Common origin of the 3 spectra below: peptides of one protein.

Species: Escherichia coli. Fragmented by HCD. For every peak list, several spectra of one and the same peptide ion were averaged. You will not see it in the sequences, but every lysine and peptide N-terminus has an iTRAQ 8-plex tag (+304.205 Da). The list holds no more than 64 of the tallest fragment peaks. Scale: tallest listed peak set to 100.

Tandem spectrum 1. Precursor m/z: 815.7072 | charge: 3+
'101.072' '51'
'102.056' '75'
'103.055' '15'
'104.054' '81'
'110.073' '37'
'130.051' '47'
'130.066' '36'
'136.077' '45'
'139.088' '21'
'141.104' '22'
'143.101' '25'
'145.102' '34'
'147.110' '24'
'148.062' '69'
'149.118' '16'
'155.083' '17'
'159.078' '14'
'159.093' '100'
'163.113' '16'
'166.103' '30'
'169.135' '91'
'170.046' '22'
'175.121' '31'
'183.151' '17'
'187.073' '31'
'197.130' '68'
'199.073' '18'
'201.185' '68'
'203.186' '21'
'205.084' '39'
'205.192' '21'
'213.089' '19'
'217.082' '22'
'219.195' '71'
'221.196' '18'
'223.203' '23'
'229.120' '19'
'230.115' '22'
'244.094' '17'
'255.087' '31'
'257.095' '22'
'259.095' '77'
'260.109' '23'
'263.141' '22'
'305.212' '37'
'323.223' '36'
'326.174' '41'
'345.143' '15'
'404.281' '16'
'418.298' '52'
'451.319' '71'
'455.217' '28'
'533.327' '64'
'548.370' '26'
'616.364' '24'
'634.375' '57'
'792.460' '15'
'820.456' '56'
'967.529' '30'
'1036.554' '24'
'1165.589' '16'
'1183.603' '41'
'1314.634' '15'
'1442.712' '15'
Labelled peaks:
148.062 → y1
205.084 → y2
418.298 → b1
533.327 → b2
634.375 → b3
820.456 → b4
967.529 → b5
1183.603 → b7
1314.634 → b8
1442.712 → b9
130.051 → y1-H2O
187.073 → y2-H2O
616.364 → b3-H2O
1036.554 → b6-H2O
1165.589 → b7-H2O
792.460 → a4
326.174 → PVE internal
345.143 → TQD internal
455.217 → PVEE internal
101.072 → imm Q
102.056 → imm E
104.054 → imm M
159.093 → imm W
305.212 → tag ion
Ranked matches:
* LDTWFSEMQPVEETQDGE - 0.99

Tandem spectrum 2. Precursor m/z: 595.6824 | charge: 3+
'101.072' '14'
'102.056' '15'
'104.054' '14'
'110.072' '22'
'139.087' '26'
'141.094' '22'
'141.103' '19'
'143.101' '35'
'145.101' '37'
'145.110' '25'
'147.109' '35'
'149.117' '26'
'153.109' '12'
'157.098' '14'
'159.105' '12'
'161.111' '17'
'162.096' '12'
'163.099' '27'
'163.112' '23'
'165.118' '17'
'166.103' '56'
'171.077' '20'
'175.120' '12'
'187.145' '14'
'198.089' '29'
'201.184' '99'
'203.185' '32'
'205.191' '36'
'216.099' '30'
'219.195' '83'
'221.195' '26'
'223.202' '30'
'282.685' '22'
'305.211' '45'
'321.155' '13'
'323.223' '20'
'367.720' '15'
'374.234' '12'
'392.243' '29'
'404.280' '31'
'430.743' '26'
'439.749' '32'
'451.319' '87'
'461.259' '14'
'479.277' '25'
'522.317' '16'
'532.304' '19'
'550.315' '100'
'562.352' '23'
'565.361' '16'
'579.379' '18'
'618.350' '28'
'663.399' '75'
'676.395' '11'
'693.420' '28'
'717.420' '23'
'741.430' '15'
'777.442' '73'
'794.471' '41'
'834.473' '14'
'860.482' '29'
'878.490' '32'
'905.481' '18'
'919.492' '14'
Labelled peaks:
451.319 → y1
579.379 → y2
693.420 → y3
794.471 → y4
392.243 → b1
479.277 → b2
550.315 → b3
663.399 → b4
777.442 → b5
878.490 → b6
562.352 → y2-NH3
676.395 → y3-NH3
532.304 → b3-H2O
860.482 → b6-H2O
522.317 → a3
101.072 → imm Q
305.211 → tag ion
Ranked matches:
* SSALNTLTNQK - 0.99

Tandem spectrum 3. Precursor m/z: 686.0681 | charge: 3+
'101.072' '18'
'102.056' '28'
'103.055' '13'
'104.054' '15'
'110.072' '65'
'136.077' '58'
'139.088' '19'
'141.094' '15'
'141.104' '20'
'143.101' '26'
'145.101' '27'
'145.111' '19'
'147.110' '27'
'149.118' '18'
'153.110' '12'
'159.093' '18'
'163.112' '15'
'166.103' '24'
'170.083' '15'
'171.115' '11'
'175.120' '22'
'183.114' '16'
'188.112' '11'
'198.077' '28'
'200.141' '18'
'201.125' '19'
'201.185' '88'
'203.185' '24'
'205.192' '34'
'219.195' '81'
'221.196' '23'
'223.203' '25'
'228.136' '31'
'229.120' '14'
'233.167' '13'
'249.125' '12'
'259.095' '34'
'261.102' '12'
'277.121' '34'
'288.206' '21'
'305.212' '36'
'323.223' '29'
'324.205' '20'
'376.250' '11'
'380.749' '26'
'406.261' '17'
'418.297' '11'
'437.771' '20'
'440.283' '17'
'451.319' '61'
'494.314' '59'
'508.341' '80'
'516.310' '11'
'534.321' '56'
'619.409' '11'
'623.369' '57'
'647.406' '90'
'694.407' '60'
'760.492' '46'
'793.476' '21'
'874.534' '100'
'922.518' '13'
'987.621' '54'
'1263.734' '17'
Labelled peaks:
451.319 → y1
508.341 → y2
623.369 → y3
694.407 → y4
793.476 → y5
922.518 → y6
406.261 → b1
534.321 → b2
647.406 → b3
760.492 → b4
874.534 → b5
987.621 → b6
1263.734 → b8
516.310 → b2-H2O
619.409 → a3
101.072 → imm Q
102.056 → imm E
305.212 → tag ion
Ranked matches:
* TQLINLFEVADGK - 0.99

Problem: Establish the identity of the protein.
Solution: Probable GTP-binding protein EngB (engB, P0A6P7).

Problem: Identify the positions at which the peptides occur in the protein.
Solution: SSALNTLTNQK (40-50), TQLINLFEVADGK (62-74), LDTWFSEMQPVEETQDGE (193-210).

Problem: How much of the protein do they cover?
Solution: 42 of 210 amino acid residues (20%).